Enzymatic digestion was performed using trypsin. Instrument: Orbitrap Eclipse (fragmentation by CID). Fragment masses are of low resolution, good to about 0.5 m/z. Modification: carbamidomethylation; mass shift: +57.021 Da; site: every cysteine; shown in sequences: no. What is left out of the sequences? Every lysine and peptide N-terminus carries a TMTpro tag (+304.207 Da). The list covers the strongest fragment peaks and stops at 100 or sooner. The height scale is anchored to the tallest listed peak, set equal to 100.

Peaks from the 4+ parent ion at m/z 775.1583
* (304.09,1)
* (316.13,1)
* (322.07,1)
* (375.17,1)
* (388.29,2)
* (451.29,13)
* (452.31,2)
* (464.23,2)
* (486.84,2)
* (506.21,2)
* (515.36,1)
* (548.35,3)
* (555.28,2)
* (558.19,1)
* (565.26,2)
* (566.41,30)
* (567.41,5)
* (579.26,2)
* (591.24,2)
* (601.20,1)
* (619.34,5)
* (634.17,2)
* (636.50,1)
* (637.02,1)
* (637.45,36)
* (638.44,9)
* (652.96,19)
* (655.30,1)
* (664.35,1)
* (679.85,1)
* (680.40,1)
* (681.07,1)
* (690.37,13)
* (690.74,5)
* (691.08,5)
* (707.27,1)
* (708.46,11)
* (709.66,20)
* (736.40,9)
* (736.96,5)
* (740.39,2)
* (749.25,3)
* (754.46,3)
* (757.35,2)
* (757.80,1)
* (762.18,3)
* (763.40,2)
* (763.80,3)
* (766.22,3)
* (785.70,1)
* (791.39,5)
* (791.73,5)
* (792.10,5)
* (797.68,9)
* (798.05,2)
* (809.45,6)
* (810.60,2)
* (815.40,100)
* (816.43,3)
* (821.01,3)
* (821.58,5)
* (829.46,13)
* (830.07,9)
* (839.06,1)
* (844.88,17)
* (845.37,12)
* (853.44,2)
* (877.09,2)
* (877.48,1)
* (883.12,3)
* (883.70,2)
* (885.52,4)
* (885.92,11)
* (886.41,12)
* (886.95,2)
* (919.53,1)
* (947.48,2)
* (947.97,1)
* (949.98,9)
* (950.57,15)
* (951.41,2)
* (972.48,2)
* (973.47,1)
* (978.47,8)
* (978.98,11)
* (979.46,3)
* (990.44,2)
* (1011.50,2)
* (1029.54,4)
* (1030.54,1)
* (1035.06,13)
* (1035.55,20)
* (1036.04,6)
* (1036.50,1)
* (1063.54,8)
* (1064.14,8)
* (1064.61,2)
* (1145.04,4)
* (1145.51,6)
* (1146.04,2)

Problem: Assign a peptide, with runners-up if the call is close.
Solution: SGNVHTVDDELWIQGIGYTAADK
Confidence in the match: very high

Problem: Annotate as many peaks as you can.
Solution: 451.29 = y1, 452.31 = y1 isotope, 548.35 = y2-H2O, 566.41 = y2, 567.41 = y2 isotope, 619.34 = y3-H2O, 637.45 = y3, 638.44 = y3 isotope, 690.37 = y4-H2O, 708.46 = y4, 736.40 = b11++, 809.45 = y5, 810.60 = y5 isotope, 829.46 = b12++, 886.41 = b13++, 949.98 = b14++, 978.98 = b15++, 1029.54 = y7, 1030.54 = y7 isotope, 1035.06 = b16++, 1063.54 = b17++

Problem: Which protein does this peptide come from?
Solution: Vitamin B12 ABC transporter, B12-binding component BtuF (KY5_3634, A0A291QAK3), residues 292 to 314.

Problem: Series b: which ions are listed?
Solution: b11, b12, b13, b14, b15, b16 and b17.

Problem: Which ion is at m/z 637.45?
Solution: m/z 637.45 is y3: the last 3 residues (ADK), charge 1+.